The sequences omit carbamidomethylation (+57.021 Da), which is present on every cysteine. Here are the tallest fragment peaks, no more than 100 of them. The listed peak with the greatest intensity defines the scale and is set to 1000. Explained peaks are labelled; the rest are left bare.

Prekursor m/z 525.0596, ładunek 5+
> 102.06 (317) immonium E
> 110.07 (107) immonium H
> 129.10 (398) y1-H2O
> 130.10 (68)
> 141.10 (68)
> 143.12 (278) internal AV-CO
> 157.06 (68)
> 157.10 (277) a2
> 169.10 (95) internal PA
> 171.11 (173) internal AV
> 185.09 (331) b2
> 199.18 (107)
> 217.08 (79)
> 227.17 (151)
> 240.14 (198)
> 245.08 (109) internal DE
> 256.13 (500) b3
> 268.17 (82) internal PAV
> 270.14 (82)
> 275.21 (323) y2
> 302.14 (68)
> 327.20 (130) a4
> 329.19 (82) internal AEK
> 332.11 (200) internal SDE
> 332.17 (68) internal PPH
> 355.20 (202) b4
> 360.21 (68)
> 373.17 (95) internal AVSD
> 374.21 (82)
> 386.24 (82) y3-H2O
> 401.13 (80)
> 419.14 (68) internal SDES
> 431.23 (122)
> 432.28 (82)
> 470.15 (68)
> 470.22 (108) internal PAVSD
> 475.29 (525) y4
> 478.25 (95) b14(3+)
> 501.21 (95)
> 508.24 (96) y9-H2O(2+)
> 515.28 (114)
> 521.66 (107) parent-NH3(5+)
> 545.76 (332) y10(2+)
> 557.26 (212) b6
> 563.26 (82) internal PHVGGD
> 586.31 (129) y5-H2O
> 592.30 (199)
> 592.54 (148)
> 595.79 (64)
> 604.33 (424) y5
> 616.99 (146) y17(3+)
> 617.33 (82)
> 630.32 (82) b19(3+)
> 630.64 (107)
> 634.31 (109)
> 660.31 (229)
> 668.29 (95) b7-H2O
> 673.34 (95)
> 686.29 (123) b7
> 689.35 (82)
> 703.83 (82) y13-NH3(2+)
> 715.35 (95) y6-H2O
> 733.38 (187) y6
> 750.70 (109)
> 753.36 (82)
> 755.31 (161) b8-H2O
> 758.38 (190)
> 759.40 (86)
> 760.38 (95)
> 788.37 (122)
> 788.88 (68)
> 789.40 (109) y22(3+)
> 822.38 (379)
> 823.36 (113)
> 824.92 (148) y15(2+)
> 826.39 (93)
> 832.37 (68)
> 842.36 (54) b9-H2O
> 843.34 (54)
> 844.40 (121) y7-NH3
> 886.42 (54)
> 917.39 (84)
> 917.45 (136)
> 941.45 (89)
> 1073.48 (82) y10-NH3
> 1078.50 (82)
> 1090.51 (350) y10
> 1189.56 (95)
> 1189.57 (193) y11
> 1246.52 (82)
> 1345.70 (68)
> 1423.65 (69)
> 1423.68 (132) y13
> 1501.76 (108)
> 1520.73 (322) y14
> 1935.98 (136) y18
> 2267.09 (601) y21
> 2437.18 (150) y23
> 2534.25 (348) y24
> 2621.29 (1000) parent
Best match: SPAVSDESSLKPPHVGGDQEEAEKK (near certain)
PTMs: none; Calculated monoisotopic mass: 2620.2617 Da; Share of listed intensity explained: 68%; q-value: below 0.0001; Precursor neutral mass: 2620.262 Da

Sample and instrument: Species sampled: Sus scrofa domesticus. Sample conditions: material: spermatozoa. For digestion, trypsin was used. The data come from TripleTOF 5600.